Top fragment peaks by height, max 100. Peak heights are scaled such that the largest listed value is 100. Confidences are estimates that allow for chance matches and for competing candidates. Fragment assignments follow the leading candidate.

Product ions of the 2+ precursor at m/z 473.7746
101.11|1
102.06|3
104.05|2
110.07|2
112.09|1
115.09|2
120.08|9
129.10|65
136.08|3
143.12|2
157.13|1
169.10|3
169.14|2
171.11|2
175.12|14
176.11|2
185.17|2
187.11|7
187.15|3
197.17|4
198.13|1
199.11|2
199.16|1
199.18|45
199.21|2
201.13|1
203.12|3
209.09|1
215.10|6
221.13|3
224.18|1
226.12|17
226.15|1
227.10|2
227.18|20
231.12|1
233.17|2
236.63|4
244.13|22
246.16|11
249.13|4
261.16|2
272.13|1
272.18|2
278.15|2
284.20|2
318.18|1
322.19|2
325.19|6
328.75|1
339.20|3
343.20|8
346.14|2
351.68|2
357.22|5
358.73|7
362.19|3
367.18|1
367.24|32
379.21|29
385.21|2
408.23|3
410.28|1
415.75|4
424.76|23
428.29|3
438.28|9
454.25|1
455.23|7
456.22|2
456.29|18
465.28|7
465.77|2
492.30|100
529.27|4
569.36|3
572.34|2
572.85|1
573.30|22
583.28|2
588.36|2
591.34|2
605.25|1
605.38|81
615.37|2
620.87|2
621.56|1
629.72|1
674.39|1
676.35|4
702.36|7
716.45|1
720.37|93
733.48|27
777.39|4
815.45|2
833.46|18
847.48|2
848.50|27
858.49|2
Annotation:
175.12	y1
246.16	y2
236.63	y4²⁺
573.30	y5
720.37	y6
833.46	y7
227.18	b2
572.34	b5
455.23	y4-NH3
278.15	y5-H2O²⁺
702.36	y6-H2O
351.68	y6-H2O²⁺
815.45	y7-H2O
408.23	y7-H2O²⁺
199.18	a2
102.06	imm E
112.09	imm R-NH3
120.08	imm F
Peptide candidates:
1. ILFTPEAR (prob. 99%)
Modified residues: none
Theoretical neutral mass: 945.5284 Da
Explained intensity: 30%
Bond coverage: 7 of 7
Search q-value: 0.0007
Taxon: Acididesulfobacillus acetoxydans
Neutral mass: 945.535 Da

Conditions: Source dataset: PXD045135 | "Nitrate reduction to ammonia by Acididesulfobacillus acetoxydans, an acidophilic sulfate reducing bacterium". This one is from Acididesulfobacillus acetoxydans. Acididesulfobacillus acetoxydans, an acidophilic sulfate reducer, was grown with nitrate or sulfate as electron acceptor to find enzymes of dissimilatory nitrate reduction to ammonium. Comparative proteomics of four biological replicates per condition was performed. Sample conditions: strain: DSM 29876; material: cells; medium: anoxic basal medium with glycerol and yeast extract; time: mid-exponential phase; treatment: sulfate as electron acceptor (20 mM sulfate). Digested with trypsin. Instrument and fragmentation method: Orbitrap Exploris 480, HCD.